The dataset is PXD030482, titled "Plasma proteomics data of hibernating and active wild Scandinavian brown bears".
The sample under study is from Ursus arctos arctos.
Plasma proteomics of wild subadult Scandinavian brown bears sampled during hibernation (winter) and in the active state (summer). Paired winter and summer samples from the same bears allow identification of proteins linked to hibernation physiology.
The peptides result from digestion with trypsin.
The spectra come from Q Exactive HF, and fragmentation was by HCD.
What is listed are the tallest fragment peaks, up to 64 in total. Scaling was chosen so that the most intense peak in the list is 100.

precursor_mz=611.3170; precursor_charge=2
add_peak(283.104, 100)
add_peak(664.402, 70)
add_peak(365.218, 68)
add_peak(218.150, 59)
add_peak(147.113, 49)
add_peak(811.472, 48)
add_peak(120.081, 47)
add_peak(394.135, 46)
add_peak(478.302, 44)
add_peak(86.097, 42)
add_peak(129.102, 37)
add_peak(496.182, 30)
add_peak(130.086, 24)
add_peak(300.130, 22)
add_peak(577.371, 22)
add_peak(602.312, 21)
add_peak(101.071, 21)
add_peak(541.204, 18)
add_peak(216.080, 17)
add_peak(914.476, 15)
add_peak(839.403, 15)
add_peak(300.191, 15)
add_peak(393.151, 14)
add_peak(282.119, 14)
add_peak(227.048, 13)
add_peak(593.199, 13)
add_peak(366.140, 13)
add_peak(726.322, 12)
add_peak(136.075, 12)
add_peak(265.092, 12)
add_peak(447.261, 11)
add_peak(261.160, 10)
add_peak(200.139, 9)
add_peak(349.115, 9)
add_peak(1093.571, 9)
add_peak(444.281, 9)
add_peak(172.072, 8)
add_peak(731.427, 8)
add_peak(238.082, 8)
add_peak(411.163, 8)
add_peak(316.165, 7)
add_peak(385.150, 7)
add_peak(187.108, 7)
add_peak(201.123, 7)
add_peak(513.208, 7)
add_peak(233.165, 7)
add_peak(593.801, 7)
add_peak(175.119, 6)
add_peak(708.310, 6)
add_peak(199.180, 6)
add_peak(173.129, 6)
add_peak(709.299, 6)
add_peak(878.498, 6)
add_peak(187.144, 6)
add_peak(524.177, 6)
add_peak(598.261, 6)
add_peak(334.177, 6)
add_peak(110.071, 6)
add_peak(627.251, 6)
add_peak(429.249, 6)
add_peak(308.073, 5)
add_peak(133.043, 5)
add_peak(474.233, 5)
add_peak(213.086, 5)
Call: QD(-h2o)GQFSVLFAK (highly likely)
Mods: dehydration on D2; Elemental formula: C57H84N14O16; Monoisotopic mass: 1220.6190 Da; Error: +0.4 ppm; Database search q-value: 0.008; Observed mass: 1220.619 Da; Residues whose order the peaks leave open: D2-G3
What each peak is: 147.113 is y1, 218.150 is y2, 365.218 is y3, 478.302 is y4, 577.371 is y5, 664.402 is y6, 811.472 is y7, 1093.571 is y10, 283.104 is b3, 411.163 is b4, 129.102 is y1-H2O, 130.086 is y1-NH3, 200.139 is y2-H2O, 201.123 is y2-NH3, 265.092 is b3-H2O, 393.151 is b4-H2O, 394.135 is b4-NH3, 541.204 is b5-NH3, 627.251 is b6-H2O, 726.322 is b7-H2O, 839.403 is b8-H2O, 101.071 is a1, 602.312 is p-H2O++, 187.108 is int SV, 233.165 is int LF-CO, 261.160 is int LF, 300.191 is int SVL, 316.165 is int FSV-H2O, 334.177 is int FSV, 447.261 is int FSVL, 86.097 is Imm-L/I, 120.081 is Imm-F